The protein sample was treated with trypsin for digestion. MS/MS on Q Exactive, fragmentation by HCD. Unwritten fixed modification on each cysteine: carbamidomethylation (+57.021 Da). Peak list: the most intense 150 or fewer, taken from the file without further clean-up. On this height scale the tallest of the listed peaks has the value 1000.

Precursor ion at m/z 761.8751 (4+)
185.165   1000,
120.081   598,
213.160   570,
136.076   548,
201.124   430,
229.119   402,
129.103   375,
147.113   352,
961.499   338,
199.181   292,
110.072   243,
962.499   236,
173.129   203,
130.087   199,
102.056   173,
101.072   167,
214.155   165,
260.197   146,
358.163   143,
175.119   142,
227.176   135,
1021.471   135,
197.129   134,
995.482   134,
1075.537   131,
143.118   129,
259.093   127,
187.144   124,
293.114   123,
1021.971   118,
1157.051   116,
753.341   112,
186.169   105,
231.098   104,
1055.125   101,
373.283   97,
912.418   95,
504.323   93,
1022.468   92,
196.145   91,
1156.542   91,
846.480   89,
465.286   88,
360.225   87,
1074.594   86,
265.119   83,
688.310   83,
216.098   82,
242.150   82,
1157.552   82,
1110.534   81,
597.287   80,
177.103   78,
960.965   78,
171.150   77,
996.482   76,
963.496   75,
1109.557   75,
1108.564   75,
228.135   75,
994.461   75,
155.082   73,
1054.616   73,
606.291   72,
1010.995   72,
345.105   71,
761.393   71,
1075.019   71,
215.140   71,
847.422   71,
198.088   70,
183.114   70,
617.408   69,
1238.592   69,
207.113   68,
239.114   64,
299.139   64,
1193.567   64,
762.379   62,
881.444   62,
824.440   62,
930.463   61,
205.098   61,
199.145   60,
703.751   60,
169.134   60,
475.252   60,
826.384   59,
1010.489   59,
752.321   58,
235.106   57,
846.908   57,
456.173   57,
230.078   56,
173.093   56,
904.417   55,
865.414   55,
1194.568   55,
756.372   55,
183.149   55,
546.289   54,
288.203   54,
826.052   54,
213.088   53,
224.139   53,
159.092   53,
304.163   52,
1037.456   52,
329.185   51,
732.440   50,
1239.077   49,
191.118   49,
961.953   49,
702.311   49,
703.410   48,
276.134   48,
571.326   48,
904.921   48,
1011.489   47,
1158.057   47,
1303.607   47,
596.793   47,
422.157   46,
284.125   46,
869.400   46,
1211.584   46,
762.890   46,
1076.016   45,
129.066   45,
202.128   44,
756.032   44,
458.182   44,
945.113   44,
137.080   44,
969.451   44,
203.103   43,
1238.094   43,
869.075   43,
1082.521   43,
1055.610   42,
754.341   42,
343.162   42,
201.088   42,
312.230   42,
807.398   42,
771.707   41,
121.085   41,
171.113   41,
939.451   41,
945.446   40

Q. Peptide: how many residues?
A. Residues: 25.

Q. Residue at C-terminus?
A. Lysine [K].

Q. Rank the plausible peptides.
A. LVVEEYYEVLDHCSSILNKYDDNVK
Reliability: 0.99
Other possibilities: none

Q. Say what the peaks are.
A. 147.113 [y_1]; 360.225 [y_3]; 475.252 [y_4]; 753.341 [y_6]; 881.444 [y_7]; 995.482 [y_8]; 1108.564 [y_9]; 846.908 [y_14²⁺]; 904.417 [y_15²⁺]; 960.965 [y_16²⁺]; 1010.489 [y_17²⁺]; 1075.019 [y_18²⁺]; 1156.542 [y_19²⁺]; 1238.094 [y_20²⁺]; 213.160 [b_2]; 312.230 [b_3]; 912.418 [b_15²⁺]; 1082.521 [b_18²⁺]; 129.103 [y_1-H2O]; 130.087 [y_1-NH3]; 185.165 [a_2]; 345.105 [internal DDN]; 358.163 [internal VEE]; 422.157 [internal EEY]; 102.056 [imm(E)]; 110.072 [imm(H)]; 136.076 [imm(Y)]; 137.080 [imm(Y) 13C]; 186.169 [a_2 13C]; 754.341 [y_6 13C]; 904.921 [y_15²⁺ 13C]; 996.482 [y_8 13C]; 1010.995 [y_17²⁺ 13C]; 1011.489 [y_17²⁺ 13C2]; 1157.051 [y_19²⁺ 13C]; 1157.552 [y_19²⁺ 13C2]; 1158.057 [y_19²⁺ 13C3]; 1238.592 [y_20²⁺ 13C]

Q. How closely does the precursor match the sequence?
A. Expected m/z 761.8694; deviation +7.5 ppm.

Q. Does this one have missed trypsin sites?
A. 1 in total, after K19.

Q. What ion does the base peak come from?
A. The ion a_2 gives the peak at m/z 185.165; it corresponds to the first 2 residues (LV), charge 1+, minus CO.

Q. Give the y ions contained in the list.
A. y1, y3, y4, y6, y7, y8, y9, y14, y15, y16, y17, y18, y19 and y20.